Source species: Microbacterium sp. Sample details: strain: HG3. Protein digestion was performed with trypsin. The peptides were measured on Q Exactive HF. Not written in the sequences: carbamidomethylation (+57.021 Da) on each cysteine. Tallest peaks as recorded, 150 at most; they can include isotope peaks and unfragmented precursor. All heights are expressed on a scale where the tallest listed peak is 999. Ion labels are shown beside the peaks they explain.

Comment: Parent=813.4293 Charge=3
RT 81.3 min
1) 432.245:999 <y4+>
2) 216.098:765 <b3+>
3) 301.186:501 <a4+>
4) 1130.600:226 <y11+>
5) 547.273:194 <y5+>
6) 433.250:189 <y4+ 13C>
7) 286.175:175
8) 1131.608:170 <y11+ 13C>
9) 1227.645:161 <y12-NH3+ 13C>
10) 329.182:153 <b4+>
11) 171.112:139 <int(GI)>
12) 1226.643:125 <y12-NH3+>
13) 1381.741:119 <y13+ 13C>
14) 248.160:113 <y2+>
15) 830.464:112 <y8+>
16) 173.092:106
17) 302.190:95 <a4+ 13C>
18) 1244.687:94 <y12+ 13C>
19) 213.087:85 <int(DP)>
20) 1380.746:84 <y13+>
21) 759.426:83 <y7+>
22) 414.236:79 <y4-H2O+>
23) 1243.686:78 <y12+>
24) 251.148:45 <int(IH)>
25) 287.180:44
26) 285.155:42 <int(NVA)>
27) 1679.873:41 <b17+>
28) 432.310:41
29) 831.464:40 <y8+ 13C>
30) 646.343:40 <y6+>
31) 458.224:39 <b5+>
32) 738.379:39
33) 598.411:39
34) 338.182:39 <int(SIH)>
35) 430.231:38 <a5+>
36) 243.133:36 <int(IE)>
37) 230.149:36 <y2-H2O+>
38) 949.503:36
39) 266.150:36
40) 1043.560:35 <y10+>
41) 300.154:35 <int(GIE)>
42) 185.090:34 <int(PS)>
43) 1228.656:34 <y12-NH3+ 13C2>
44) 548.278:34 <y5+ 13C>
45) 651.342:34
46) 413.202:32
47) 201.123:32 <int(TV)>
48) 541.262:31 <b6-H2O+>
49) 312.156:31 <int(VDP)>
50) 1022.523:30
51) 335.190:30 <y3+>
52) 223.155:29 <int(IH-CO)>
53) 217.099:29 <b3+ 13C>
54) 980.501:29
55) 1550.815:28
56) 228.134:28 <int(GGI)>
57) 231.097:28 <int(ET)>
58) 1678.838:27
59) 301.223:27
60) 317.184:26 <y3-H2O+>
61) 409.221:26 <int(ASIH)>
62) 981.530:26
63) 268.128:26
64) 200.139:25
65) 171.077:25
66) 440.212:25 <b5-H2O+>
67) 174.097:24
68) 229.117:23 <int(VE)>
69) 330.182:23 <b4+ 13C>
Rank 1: TGGIETVEASIHISNVALVDPSTK (confident)
Matched intensity: 87%
Bond coverage: 14 of 23
Precursor neutral mass: 2437.266 Da
Residues whose order the peaks leave open: T1-G3, T6-I11, N15-V16, T23-K24